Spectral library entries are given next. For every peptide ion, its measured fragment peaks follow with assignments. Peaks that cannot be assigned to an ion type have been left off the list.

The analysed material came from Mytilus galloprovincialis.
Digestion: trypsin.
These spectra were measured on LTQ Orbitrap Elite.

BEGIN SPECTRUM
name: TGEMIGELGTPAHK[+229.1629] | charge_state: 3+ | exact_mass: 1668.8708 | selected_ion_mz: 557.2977
102.054 : 43 = Imm-E
110.071 : 100 = Imm-H
141.066 : 10 = b2-H2O
159.076 : 79 = b2
230.170 : 64 = tag ion
254.151 : 9 = int(LGT-H2O)
260.125 : 12 = a3
270.109 : 7 = b3-H2O
272.162 : 8 = int(LGT)
288.119 : 84 = b3
300.155 : 21 = int(IGE)
376.276 : 90 = y1
513.334 : 75 = y2
584.373 : 37 = y3
681.424 : 98 = y4
839.497 : 12 = y6
END SPECTRUM
Chance of being right: 99%

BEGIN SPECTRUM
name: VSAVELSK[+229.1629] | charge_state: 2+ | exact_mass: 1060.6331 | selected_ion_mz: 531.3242
102.055 : 5 = Imm-E
143.118 : 30 = int(AV-CO)
159.076 : 10 = int(SA)
159.113 : 14 = a2
169.097 : 60 = b2-H2O
171.113 : 12 = int(AV)
187.108 : 20 = b2
201.124 : 10 = int(LS)
215.139 : 9 = int(EL-CO)
229.118 : 18 = int(VE)
230.150 : 3 = a3
230.170 : 44 = tag ion
240.134 : 81 = b3-H2O
243.134 : 3 = int(EL)
258.145 : 24 = b3
300.155 : 6 = int(AVE)
329.219 : 5 = a4
357.212 : 2 = b4
376.276 : 39 = y1
387.188 : 4 = int(SAVE)
463.308 : 100 = y2
576.391 : 71 = y3
687.423 : 15 = y4-H2O
705.435 : 63 = y4
804.505 : 12 = y5
875.537 : 3 = y6
962.577 : 2 = y7
END SPECTRUM
Chance of being right: 99%